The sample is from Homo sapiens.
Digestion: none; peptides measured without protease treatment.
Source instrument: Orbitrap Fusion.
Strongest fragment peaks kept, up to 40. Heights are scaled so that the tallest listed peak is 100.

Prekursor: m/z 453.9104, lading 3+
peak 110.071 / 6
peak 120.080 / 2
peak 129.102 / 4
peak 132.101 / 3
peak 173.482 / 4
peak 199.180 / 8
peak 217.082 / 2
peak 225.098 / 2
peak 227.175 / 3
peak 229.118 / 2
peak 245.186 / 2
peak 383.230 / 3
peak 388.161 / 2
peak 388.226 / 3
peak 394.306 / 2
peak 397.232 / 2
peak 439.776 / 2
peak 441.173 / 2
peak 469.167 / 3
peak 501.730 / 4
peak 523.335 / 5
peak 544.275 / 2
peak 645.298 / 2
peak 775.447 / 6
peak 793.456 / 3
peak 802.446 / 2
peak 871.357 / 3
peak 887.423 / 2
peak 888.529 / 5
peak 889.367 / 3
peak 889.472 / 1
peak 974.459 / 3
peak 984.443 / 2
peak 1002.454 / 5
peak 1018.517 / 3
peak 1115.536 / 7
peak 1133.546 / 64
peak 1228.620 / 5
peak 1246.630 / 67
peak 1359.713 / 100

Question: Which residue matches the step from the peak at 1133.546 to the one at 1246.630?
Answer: Observed difference: 113.084. Matching residue: leucine or isoleucine (L/I). Residue mass: 113.084.

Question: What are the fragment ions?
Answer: 132.101: y1+, 245.186: y2+, 802.446: y6+, 889.472: y7+, 1018.517: y8+, 1133.546: y9+, 1246.630: y10+, 227.175: b2+, 1115.536: b9+, 1228.620: b10+, 199.180: a2+, 1359.713: p+, 217.082: internal ES, 225.098: internal SH, 229.118: internal LD, 388.161: internal SHY, 469.167: internal DESH, 110.071: Imm-H

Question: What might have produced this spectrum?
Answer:
#1 ILDESHYKELL, near certain